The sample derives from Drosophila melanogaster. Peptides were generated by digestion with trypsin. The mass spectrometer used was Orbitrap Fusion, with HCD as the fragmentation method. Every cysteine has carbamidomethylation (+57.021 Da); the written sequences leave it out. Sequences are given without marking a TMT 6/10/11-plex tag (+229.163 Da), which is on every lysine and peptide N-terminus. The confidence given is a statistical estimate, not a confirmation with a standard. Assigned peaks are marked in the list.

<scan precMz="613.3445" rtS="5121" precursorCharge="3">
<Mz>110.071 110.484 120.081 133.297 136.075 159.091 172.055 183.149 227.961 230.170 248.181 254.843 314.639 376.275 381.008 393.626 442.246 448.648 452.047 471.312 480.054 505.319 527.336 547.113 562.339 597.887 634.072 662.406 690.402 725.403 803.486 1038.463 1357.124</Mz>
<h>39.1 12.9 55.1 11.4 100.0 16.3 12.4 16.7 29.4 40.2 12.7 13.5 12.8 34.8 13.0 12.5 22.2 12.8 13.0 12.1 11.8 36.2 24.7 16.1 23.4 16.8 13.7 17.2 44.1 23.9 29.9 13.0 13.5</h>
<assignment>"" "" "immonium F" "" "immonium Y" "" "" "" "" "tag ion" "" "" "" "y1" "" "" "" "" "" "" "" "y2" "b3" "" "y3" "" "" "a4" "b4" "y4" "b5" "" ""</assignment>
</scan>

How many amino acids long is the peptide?
The peptide has 11 residues.

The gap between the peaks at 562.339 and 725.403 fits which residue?
A residue mass of 163.063, that of tyrosine (Y), matches the observed gap of 163.064.

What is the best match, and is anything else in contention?
SPIYIYFYGEK (0.99)

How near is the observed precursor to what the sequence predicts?
That is an error of +2.7 ppm, since the calculated m/z is 613.3429.

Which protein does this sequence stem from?
Thioredoxin domain-containing protein 17 (CG3939, Q32V02), residues 25 to 35 (not unique: other genes encoding it, 1).